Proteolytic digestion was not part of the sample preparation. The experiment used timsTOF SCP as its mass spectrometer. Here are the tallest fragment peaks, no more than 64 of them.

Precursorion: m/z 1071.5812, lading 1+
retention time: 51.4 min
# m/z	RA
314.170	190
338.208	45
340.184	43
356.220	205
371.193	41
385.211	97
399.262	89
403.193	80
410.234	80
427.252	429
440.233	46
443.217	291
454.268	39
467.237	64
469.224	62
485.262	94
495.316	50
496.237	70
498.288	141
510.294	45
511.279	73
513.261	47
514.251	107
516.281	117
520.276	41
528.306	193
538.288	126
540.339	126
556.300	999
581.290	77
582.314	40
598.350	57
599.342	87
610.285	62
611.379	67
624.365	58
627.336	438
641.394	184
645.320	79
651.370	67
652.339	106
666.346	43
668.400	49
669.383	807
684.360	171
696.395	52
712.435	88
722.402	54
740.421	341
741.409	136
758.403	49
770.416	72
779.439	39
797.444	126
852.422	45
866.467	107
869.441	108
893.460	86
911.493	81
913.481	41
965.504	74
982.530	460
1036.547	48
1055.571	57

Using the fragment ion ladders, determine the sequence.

Since the precursor at m/z 1071.5812 has charge 1+, its neutral mass is 1070.574 Da.

Take water plus a proton (19.018) as the start and read the y series from the C-terminus:
y(n) 403.193: +384.175 = an unread stretch
y(n) 516.281: +113.088 = L/I
y(n) 645.320: +129.039 = E
y(n) 758.403: +113.083 = L/I
Interval from the last y ion to the full peptide (MH+): 313.18 = an unread stretch

b series from the N-terminal end, starting value H+ (1.007):
b(n) 314.170: +313.163 = an unread stretch
b(n) 427.252: +113.082 = L/I
b(n) 556.300: +129.048 = E
b(n) 669.383: +113.083 = L/I
b(n) 740.421: +71.038 = A
b(n) 797.444: +57.023 = G
b(n) 911.493: +114.049 = N
b(n) 982.530: +71.037 = A
End of the b ladder to MH+ - H2O: 71.04 = A

Together the steps give <313.163>LELAGNAA, with each open stretch written as its mass. Each L may be isoleucine.

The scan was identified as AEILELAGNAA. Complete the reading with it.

313.163 = AEI (calculated 313.164)
The whole peptide comes to 1070.561 Da, against 1070.574 measured.

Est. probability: 99%
Peak identities:
mz,ion
314.170,b3
338.208,internal EIL-H2O
356.220,internal EIL
371.193,internal ELAG
399.262,a4
403.193,y5
427.252,b4
485.262,internal EILE
516.281,y6
528.306,a5
538.288,b5-H2O
556.300,b5
641.394,a6
645.320,y7
651.370,b6-H2O
669.383,b6
712.435,a7
722.402,b7-H2O
740.421,b7
758.403,y8
779.439,b8-H2O
797.444,b8
893.460,b9-H2O
911.493,b9
965.504,b10-NH3
982.530,b10